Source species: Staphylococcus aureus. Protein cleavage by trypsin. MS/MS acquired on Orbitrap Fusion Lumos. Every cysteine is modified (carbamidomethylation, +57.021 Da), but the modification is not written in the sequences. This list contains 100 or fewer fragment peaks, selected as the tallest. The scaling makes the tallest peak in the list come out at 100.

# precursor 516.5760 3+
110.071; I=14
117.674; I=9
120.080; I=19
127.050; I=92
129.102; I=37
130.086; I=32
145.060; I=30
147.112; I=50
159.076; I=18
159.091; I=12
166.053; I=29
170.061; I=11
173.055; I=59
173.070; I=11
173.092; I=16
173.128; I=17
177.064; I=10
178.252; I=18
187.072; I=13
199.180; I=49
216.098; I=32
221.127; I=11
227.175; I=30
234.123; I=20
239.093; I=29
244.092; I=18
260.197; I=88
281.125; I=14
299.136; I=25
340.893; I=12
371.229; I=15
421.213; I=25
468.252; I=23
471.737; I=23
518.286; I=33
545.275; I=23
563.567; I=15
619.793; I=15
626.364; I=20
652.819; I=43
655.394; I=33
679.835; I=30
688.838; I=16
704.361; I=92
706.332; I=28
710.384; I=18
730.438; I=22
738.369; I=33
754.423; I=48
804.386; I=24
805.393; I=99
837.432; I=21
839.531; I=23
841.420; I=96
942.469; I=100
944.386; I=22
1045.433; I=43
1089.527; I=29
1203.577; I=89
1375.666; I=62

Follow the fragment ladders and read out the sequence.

The precursor at m/z 516.5760, charge 3+, has a neutral mass of 1546.706 Da.

We read the y series from the C-terminus, starting from water plus a proton (19.018):
y1 147.112: +128.094 = K
y2 260.197: +113.085 = L/I
y4 518.286: +258.089 = a gap consistent with E + E
y5 704.361: +186.075 = W
y6 841.420: +137.059 = H
y7 942.469: +101.049 = T
y8 1089.527: +147.058 = F
y9 1203.577: +114.050 = N
y11 1375.666: +172.089 = a gap consistent with A + T
Final y -> MH+: 172.05 = a gap consistent with D + G

Stepping through the b ions from the N-terminus, beginning from a proton (1.007):
b2 173.055: +172.048 = a gap consistent with D + G
b3 244.092: +71.037 = A

From b 244.092, y 1203.577 and the neutral mass: 101.05 = T

Result: <172.048>ATNFTHW<258.089>LK, incomplete where a mass is shown. L = Leu or Ile.

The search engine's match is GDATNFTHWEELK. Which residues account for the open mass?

GD weighs 172.048, for the gap of 172.048.
EE weighs 258.085, for the gap of 258.089.
Whole peptide: calculated 1546.705 Da, measured 1546.706.

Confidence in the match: 0.99
Interpreted peaks: 110.071 -> imm H | 120.080 -> imm F | 129.102 -> y1-H2O+ | 130.086 -> y1-NH3+ | 145.060 -> a2+ | 147.112 -> y1+ | 159.076 -> DA-CO internal | 159.091 -> imm W | 173.055 -> b2+ | 173.092 -> AT internal | 187.072 -> DA internal | 216.098 -> a3+ | 244.092 -> b3+ | 260.197 -> y2+ | 371.229 -> y3-H2O+ | 421.213 -> y6++ | 471.737 -> y7++ | 518.286 -> y4+ | 545.275 -> y8++ | 652.819 -> y10++ | 704.361 -> y5+ | 841.420 -> y6+ | 942.469 -> y7+ | 1089.527 -> y8+ | 1203.577 -> y9+ | 1375.666 -> y11+